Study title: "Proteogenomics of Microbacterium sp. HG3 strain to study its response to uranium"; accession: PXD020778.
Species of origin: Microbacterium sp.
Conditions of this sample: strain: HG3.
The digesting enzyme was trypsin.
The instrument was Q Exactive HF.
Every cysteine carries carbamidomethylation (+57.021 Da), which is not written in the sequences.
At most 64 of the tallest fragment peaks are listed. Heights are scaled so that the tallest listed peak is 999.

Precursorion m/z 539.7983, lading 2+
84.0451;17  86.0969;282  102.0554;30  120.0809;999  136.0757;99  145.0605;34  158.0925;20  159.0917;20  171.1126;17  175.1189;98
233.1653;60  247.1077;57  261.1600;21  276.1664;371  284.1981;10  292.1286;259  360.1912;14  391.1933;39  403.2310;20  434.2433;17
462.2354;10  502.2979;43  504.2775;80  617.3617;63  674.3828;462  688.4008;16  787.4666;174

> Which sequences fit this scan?
SGFLGLLDTR
Estimated probability: 99%
Competing matches: n/a

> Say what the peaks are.
m/z 175.1189: y1
m/z 276.1664: y2
m/z 391.1933: y3
m/z 504.2775: y4
m/z 617.3617: y5
m/z 674.3828: y6
m/z 787.4666: y7
m/z 145.0605: b2
m/z 292.1286: b3
m/z 462.2354: b5
m/z 688.4008: b7
m/z 158.0925: y1-NH3
m/z 171.1126: LG internal
m/z 233.1653: FL-CO internal
m/z 261.1600: FL internal
m/z 284.1981: LGL internal
m/z 86.0969: imm. L/I
m/z 120.0809: imm. F